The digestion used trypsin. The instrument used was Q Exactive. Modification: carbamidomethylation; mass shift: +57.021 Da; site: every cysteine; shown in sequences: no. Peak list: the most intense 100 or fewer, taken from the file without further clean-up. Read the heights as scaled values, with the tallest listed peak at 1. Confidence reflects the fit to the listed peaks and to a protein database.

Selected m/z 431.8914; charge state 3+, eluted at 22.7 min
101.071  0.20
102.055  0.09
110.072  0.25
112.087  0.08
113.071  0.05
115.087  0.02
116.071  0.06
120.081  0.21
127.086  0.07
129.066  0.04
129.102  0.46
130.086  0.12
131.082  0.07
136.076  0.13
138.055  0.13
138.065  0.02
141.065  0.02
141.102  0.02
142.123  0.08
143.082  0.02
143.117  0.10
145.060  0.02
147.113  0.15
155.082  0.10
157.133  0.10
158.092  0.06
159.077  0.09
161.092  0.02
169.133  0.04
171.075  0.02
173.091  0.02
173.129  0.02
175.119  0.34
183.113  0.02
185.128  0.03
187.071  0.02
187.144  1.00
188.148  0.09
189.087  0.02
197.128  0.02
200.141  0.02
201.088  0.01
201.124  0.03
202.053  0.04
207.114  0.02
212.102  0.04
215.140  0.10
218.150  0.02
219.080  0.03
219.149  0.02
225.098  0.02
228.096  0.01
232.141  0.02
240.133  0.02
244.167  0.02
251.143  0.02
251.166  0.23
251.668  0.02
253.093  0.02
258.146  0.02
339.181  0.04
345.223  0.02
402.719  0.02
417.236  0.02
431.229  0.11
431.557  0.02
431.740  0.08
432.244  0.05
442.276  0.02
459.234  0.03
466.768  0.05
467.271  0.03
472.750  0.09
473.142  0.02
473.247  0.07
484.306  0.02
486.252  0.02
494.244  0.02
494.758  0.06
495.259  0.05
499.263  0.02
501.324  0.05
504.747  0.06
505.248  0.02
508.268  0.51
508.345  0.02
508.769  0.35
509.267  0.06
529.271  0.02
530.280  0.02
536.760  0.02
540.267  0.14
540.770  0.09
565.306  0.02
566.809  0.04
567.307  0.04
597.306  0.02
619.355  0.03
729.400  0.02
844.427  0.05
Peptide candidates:
#1 TIAM(+15.99)GSTDGLRR (prob. 90%)
Error: +1.3 ppm; Share of listed intensity explained: 45%; Bonds covered: 5 of 11; Observed mass: 1292.652 Da
Peaks accounted for: 187.14 is a2, 508.27 is y10-CH4SO^2+, 508.77 is y10-CH4SO^2+ iso1, 175.12 is y1, 251.17 is y4^2+, 540.27 is y10^2+, 215.14 is b2, 472.75 is y9-CH4SO^2+, 188.15 is a2 iso1, 540.77 is y10^2+ iso1, 112.09 is Imm-R-NH3, 158.09 is y1-NH3, 509.27 is y10-CH4SO^2+ iso2, 504.75 is y9^2+, 844.43 is y8-NH3, 501.32 is y4, 505.25 is y9^2+ iso1, 251.67 is y4^2+ iso1, 402.72 is y7^2+, 197.13 is b2-H2O